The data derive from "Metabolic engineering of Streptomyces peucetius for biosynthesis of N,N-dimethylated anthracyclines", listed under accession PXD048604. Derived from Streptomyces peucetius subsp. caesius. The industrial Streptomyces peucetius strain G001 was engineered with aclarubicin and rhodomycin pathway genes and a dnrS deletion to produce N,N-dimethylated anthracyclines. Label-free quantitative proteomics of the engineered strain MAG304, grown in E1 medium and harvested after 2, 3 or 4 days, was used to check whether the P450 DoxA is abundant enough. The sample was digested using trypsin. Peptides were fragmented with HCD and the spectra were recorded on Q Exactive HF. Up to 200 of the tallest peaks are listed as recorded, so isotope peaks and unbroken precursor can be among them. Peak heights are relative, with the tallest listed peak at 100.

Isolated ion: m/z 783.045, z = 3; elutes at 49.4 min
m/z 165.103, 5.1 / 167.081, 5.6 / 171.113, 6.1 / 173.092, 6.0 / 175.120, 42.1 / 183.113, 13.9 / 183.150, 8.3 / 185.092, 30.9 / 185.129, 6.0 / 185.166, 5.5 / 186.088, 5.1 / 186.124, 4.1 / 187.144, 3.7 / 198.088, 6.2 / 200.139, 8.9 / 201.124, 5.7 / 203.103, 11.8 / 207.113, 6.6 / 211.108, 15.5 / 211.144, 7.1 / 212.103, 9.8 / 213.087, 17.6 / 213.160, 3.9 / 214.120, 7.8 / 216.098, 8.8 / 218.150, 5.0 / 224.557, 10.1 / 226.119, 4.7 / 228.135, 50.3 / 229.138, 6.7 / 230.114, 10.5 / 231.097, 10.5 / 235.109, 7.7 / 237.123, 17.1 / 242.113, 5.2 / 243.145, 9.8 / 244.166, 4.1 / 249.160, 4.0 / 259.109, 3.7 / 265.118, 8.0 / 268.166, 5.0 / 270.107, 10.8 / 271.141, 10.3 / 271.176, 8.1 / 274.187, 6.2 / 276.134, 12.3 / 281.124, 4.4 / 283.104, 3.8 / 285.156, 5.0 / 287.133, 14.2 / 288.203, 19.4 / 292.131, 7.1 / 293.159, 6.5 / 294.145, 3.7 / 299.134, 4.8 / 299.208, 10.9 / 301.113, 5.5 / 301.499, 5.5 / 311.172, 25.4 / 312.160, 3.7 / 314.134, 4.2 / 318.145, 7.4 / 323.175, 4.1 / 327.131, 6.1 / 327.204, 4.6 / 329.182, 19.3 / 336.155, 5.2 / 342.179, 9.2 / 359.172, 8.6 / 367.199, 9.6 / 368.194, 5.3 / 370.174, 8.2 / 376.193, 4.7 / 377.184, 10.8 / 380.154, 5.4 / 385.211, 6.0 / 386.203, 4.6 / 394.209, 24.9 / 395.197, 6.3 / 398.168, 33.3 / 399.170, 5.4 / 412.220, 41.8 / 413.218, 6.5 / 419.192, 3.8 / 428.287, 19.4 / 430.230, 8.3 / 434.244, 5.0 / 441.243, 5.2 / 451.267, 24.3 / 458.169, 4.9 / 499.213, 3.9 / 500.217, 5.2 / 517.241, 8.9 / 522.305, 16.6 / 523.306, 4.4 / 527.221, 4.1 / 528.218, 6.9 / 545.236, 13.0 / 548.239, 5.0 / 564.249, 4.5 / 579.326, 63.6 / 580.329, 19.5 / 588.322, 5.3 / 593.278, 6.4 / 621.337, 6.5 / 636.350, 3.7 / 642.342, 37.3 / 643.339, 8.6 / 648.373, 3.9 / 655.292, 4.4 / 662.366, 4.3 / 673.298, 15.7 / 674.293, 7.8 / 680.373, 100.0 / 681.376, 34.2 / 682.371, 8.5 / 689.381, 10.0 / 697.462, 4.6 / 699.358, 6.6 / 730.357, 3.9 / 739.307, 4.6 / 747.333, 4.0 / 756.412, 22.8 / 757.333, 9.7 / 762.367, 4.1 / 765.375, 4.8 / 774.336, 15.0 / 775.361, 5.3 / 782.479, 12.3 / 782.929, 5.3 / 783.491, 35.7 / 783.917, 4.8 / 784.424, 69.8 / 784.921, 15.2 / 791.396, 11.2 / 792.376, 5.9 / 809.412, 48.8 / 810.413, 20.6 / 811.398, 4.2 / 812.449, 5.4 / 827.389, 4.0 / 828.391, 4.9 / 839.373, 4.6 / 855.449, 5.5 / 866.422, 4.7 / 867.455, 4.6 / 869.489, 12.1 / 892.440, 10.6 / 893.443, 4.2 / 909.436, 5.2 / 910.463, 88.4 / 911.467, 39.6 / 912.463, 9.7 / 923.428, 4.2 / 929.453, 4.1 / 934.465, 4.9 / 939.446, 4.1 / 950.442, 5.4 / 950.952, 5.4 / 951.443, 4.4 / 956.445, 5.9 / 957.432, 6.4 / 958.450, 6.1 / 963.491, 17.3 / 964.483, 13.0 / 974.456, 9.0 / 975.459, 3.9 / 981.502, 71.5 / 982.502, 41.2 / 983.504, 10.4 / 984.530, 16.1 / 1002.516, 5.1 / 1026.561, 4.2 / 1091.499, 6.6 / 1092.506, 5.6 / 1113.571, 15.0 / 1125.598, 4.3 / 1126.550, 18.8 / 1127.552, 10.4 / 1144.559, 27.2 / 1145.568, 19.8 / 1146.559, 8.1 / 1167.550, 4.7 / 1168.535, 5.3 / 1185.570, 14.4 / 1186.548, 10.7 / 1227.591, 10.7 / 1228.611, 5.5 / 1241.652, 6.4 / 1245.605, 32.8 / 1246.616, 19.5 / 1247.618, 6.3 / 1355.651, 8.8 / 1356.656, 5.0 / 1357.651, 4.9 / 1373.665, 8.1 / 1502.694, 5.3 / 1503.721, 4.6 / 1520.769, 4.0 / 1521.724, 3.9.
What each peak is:
mz,ion
175.120,y1
288.203,y2
451.267,y3
522.305,y4
579.326,y5
680.373,y6
809.412,y7
910.463,y8
981.502,y9
1144.559,y10
1245.605,y11
1373.665,y12
228.135,b2
329.182,b3
430.230,b4
827.389,b8
974.456,b9
271.176,y2-NH3
434.244,y3-NH3
662.366,y6-H2O
791.396,y7-H2O
963.491,y9-H2O
1126.550,y10-H2O
1227.591,y11-H2O
1355.651,y12-H2O
1503.721,y13-NH3
950.442,y17-H2O++
211.108,b2-NH3
311.172,b3-H2O
412.220,b4-H2O
956.445,b9-H2O
957.432,b9-NH3
1186.548,b11-NH3
200.139,a2
173.092,internal-AT
185.092,internal-PD-CO
186.088,internal-GQ
198.088,internal-NT-H2O
203.103,internal-TT
207.113,internal-YA-CO
212.103,internal-QT-H2O
213.087,internal-PD
216.098,internal-NT
230.114,internal-QT
231.097,internal-TE
235.109,internal-YA
237.123,internal-TY-CO
265.118,internal-TY
270.107,internal-PDG
276.134,internal-QF
292.131,internal-GAY
301.113,internal-DGQ
314.134,internal-TPD
318.145,internal-TYA-H2O
336.155,internal-TYA
359.172,internal-FQT-H2O
377.184,internal-FQT
398.168,internal-PDGQ
545.236,internal-PDGQF
673.298,internal-PDGQFQ
229.138,b2 13C
399.170,internal-PDGQ 13C
523.306,y4 13C
580.329,y5 13C
681.376,y6 13C
810.413,y7 13C
911.467,y8 13C
912.463,y8 13C2
950.952,y17-H2O++ 13C
975.459,b9 13C
982.502,y9 13C
983.504,y9 13C2
1127.552,y10-H2O 13C
1145.568,y10 13C
1246.616,y11 13C
1247.618,y11 13C2
1356.656,y12-H2O 13C
1357.651,y12-H2O 13C2
Proposed sequence: LNTTPDGQFQTYATETGAYIR (prob. 0.99)
Intensity explained: 60%
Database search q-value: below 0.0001
Protein match: Pyruvate dehydrogenase E1 component (aceE, A0ABY6I4J5)
Protein's organism: Streptomyces peucetius
Order taken from the database: L1-N2, P5-Q8